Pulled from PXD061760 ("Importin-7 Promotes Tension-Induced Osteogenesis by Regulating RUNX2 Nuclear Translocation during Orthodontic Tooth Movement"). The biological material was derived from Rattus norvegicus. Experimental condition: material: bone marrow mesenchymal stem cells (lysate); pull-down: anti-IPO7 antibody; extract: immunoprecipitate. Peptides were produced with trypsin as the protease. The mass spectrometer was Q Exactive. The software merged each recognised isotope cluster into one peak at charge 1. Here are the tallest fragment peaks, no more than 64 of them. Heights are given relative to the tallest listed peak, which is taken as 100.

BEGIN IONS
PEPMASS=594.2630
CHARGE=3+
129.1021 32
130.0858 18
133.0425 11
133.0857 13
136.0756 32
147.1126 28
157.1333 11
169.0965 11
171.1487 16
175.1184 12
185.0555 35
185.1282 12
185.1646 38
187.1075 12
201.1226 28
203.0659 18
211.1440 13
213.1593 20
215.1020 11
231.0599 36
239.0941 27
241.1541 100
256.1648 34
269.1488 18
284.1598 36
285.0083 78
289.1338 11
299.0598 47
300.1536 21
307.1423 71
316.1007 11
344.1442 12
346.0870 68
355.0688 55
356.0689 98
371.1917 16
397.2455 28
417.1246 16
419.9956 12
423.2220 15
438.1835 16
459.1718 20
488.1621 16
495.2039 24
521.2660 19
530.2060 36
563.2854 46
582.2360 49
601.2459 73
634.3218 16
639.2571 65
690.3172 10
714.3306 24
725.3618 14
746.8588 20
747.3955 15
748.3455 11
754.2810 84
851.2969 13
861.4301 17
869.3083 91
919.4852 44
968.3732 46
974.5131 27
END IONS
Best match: DDDIAALVVDN(deam)GSGMC(cam)K
Match probability: 99%
Calculated monoisotopic mass: 1779.7655 Da; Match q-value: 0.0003; Source protein: Actin, cytoplasmic 1 (Actb, P60711); Protein positions: 2-18; Organism: Rattus norvegicus; Residues whose order the peaks leave open: none
Fragment annotation:
- 147.1126: y1
- 307.1423: y2
- 438.1835: y3
- 495.2039: y4
- 582.2360: y5
- 639.2571: y6
- 754.2810: y7
- 869.3083: y8
- 968.3732: y9
- 231.0599: b2
- 346.0870: b3
- 459.1718: b4
- 530.2060: b5
- 601.2459: b6
- 714.3306: b7
- 129.1021: y1-H2O
- 130.0858: y1-NH3
- 289.1338: y2-H2O
- 851.2969: y8-H2O
- 203.0659: a2
- 256.1648: internal IAA
- 300.1536: internal DIA
- 344.1442: internal DDI
- 371.1917: internal DIAA
- 133.0425: imm. C(cam)